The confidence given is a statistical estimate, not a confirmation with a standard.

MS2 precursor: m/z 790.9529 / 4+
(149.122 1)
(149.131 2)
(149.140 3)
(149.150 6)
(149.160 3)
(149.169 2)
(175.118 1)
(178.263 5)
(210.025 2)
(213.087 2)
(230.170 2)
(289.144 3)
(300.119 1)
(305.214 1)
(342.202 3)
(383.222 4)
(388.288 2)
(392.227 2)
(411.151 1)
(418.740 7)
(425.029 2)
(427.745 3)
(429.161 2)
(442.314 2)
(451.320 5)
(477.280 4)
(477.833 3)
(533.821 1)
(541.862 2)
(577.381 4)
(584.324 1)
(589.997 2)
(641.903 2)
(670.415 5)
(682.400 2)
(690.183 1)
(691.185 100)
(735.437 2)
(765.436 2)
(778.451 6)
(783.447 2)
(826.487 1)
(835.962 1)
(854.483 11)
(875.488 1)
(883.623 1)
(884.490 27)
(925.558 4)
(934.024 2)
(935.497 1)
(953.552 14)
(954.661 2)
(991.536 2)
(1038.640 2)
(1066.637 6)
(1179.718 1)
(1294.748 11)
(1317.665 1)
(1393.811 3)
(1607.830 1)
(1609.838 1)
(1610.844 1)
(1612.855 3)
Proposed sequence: RLVGQGATAVLLDVPDSEGEAQAK[+304.2071]K[+304.2071], 0.99
Theoretical neutral mass: 3159.7749 Da
Matched intensity: 51%
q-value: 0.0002
Source protein: 3-hydroxyacyl-CoA dehydrogenase type-2 (Hsd17b10, A2AFQ2)
Organism: Mus musculus
Order not shown by the fragments: R1-A7, S17-E18
Annotated peaks:
ion	m/z
y1	451.320
y2	883.623
y2²⁺	442.314
y3	954.661
y3²⁺	477.833
y4²⁺	541.862
y5²⁺	577.381
y6²⁺	641.903
y7²⁺	670.415
y9²⁺	778.451
y10²⁺	835.962
y11²⁺	884.490
y11³⁺	589.997
y12²⁺	934.024
y13²⁺	991.536
b7	682.400
b8	783.447
b8²⁺	392.227
b9	854.483
b9²⁺	427.745
b10	953.552
b10²⁺	477.280
b11	1066.637
b11²⁺	533.821
b12	1179.718
b13	1294.748
b14	1393.811
y11-H2O²⁺	875.488
b8-H2O	765.436
b8-H2O²⁺	383.222
b9-H2O²⁺	418.740
a9	826.487
a10	925.558
a11	1038.640
internal PD	213.087
internal PDS	300.119
internal LLD	342.202
internal PDSE	429.161
cleaved tag	305.214

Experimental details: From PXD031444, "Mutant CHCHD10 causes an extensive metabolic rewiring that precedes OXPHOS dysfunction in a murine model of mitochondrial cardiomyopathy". The sample originates from Mus musculus. Recorded for this sample: material: heart. Protein digestion was performed with trypsin. Spectra from Orbitrap Fusion Lumos, fragmentation method HCD.